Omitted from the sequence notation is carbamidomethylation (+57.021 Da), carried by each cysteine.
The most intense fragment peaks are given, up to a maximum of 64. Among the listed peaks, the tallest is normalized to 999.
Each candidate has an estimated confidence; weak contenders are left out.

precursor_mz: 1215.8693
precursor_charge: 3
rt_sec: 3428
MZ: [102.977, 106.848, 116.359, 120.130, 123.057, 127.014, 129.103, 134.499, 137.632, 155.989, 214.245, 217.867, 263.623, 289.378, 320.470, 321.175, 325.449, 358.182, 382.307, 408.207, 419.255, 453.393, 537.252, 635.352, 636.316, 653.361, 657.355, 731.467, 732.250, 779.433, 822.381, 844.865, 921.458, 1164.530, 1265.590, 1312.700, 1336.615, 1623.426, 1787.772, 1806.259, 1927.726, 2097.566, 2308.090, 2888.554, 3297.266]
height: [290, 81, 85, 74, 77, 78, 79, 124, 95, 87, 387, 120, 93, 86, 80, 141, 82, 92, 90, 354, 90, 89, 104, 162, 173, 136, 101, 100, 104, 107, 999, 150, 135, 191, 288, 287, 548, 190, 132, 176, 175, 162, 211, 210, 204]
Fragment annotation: 321.175: y3 +SSK, 408.207: y4 +S, 537.252: y5 +E, 636.316: y6 +V, 822.381: y8 +GE, 921.458: y9 +V, 1164.530: y11 +NE, 1265.590: y12 +T, 1336.615: y13 +A, 653.361: b6, 129.103: y1-H2O, 635.352: b6-H2O
First choice: THTLTVMTDEQEDEGVYTCVATNEVGEVESSSK 0.90
Mods: only the fixed ones | Chemical formula: C149H237N39O63S2 | Monoisotopic mass: 3644.5982 Da | Error: -3.3 ppm | Explained intensity: 42% | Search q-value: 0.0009 | From protein: Titin (Ttn, A2ASS6) | Location: 32376-32408 | Order taken from the database: T1-V6, M7-V20, N23-E24, G26-E27, S31-K33

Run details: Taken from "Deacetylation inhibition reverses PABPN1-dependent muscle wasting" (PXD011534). Sample origin: Mus musculus. Recorded for this sample: genotype: PABPN1 knockdown (shRNA); extract: acetyl-lysine peptide enrichment. Peptides were generated by digestion with trypsin. Instrument of acquisition: Q Exactive.